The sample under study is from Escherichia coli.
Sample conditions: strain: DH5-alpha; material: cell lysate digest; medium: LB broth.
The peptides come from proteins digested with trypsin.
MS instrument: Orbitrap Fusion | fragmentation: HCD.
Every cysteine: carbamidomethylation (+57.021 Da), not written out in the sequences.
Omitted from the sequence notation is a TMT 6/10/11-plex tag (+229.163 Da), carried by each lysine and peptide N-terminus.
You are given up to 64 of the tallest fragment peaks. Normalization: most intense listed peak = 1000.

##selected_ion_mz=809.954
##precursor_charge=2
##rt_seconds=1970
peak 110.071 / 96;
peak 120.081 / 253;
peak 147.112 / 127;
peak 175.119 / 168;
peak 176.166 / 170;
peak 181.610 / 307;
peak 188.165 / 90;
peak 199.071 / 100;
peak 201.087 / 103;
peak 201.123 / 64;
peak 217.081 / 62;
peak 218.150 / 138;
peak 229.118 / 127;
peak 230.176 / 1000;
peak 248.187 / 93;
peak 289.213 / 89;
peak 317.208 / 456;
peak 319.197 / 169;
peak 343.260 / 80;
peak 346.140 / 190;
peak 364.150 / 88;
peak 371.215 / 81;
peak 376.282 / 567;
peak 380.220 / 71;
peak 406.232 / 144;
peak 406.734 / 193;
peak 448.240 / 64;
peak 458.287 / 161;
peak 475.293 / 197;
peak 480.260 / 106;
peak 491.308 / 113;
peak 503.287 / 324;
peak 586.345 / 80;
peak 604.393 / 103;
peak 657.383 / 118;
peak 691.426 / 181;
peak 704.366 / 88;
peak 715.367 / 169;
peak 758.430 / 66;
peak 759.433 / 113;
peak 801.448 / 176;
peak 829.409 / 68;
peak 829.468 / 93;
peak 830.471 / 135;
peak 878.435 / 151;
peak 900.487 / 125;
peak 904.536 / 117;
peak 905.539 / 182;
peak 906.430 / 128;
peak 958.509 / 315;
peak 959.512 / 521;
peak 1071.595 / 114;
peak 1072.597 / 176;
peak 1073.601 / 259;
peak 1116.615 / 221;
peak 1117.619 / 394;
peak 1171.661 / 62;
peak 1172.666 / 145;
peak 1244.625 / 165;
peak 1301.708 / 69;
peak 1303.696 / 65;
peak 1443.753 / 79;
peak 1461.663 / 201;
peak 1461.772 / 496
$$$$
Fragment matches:
- y1 +K, 376.282
- y2 +D, 491.308
- y3 +L, 604.393
- y4 +S, 691.426
- y6 +NV, 904.536
- y8 +PD, 1116.615
- b1 +S, 317.208
- b2 +W, 503.287
- b4 +PD, 715.367
- b5 +N, 829.409
- a1, 289.213
- a2, 475.293
- prec-NH3 2+, 801.448
ID: SWPDNVSLDK
Confidence: 99%
Also possible: none in contention
Chemical formula: C67[13C]8H117N15[15N]2O22; Calculated monoisotopic mass: 1617.8768 Da; Bonds covered: 8 of 9; Source protein: Catalase-peroxidase 1 (katG1, Q7A978); Protein positions: 132-141; Species: Escherichia coli; Precursor neutral mass: 1617.893 Da